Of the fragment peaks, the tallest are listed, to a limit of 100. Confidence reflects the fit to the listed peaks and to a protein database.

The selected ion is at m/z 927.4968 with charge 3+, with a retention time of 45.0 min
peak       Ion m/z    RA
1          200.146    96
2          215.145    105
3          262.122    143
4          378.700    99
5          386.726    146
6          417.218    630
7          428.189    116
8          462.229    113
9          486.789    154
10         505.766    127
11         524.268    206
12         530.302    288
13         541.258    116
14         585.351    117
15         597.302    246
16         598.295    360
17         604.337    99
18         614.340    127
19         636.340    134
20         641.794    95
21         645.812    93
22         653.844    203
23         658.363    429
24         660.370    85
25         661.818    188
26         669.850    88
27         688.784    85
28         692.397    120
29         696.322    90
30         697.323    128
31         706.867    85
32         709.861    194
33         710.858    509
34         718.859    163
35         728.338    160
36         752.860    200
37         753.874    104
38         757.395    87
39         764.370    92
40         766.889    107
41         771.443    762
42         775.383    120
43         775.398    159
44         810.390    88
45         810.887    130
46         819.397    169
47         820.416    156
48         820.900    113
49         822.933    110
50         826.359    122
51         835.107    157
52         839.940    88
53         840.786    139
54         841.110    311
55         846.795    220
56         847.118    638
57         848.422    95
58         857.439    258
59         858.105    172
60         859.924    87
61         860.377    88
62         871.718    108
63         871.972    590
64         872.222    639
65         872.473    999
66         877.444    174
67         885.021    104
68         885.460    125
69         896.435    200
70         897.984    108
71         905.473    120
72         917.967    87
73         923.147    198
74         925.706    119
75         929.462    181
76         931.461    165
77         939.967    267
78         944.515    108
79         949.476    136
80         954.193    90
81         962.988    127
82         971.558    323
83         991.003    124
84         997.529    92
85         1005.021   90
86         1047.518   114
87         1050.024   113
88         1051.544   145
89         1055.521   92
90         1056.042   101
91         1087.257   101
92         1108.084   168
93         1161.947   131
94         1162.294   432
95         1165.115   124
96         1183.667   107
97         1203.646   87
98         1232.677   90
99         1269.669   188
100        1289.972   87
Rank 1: EIPNLIFDHNEILNFSLLQLQNR
Confidence in the match: good
Molecular formula: C126H198N34O37
Theoretical neutral mass: 2779.4657 Da
Error: +1.0 ppm
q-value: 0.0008
Measured neutral mass: 2779.469 Da
Assignments: {"417.218": "y3", "530.302": "y4", "658.363": "y5", "771.443": "y6", "971.558": "y8", "1232.677": "y10", "1269.669": "y21 2+", "597.302": "b10 2+", "661.818": "b11 2+", "939.967": "b16-H2O 2+", "462.229": "internal LNFS"}

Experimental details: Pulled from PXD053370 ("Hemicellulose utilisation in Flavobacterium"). Sample origin: Flavobacterium sp. F52. Sample conditions: strain: DSM2064 (UW101); material: whole cells; medium: minimal A medium with xyloglucan. The proteins underwent trypsin digestion. The mass spectrometer was Orbitrap Fusion.